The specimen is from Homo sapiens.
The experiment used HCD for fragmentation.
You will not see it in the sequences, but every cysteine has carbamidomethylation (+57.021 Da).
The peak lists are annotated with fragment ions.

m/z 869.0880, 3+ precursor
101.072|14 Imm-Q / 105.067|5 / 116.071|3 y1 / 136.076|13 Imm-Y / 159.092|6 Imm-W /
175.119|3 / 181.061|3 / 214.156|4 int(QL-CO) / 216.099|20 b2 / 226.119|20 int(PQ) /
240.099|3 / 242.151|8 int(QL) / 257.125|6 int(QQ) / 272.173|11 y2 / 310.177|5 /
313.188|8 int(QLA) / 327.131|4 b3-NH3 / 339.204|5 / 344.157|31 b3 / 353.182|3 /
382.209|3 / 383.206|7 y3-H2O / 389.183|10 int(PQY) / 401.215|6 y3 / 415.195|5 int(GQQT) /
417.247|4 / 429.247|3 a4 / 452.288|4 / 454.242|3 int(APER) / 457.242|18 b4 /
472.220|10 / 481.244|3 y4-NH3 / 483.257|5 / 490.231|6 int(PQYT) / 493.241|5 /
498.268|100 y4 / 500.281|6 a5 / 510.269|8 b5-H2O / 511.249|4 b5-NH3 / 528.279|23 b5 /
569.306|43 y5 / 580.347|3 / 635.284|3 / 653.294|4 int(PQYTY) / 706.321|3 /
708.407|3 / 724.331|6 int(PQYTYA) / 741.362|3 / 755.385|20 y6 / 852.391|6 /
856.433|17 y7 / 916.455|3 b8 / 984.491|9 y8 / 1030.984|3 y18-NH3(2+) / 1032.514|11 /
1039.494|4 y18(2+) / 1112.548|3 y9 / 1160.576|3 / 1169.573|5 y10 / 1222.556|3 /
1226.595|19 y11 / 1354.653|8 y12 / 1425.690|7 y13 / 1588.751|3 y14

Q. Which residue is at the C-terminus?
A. Proline, written P.

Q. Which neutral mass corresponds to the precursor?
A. That works out to 2604.242 Da: (m/z − 1.00728) × 3.

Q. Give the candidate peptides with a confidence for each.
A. SQQLAPQYTYAQGGQQTWAPERP (99%)

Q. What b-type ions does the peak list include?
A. b2, b3, b4, b5 and b8.

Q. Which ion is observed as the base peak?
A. Peak at m/z 498.268, assigned y4: the last 4 residues (PERP), charge 1+.

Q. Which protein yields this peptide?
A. Filamin-A (FLNA, P21333), residues 1754 to 1776.

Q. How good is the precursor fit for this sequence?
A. A theoretical m/z of 869.0858 puts the error at +2.5 ppm.